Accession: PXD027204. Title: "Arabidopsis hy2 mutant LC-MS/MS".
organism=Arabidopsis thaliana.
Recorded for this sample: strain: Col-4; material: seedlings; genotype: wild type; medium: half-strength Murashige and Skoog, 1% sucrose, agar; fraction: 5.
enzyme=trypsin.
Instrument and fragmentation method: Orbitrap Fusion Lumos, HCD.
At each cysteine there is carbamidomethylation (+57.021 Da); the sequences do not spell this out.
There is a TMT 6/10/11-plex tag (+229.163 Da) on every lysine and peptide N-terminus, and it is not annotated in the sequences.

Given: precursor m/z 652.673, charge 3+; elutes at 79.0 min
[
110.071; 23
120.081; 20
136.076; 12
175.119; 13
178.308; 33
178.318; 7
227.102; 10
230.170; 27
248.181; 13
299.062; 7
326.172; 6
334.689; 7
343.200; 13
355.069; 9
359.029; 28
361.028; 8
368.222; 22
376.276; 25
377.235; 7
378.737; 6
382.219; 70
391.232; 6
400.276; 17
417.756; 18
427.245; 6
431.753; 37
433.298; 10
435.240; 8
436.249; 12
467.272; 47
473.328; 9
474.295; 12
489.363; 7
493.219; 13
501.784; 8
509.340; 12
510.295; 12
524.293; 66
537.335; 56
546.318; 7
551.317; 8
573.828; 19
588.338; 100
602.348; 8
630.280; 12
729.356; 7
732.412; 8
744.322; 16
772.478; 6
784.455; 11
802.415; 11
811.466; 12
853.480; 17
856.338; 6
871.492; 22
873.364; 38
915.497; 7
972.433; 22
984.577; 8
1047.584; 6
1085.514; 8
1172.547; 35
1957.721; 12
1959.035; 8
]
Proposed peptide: LMNPVSLVENHSACR (99%)
PTMs: only the fixed ones; Theoretical neutral mass: 1954.9920 Da; Matched intensity: 34%; Backbone bonds with an ion: 10 of 14; Neutral mass: 1954.997 Da; Order not fixed by the main ion series: L1-M2, P4-V5, S12-C14
Explained peaks: b3 (588.338), y7 (873.364), y10 (1172.547), whole tag (230.170), immonium H (110.071), y8 (972.433), b6 (871.492), b6-H2O (853.480), y6 (744.322), y4 (493.219), y1 (175.119), b2 (474.295), y5 (630.280), b5 (784.455), y9 (1085.514), b7 (984.577), y7-NH3 (856.338)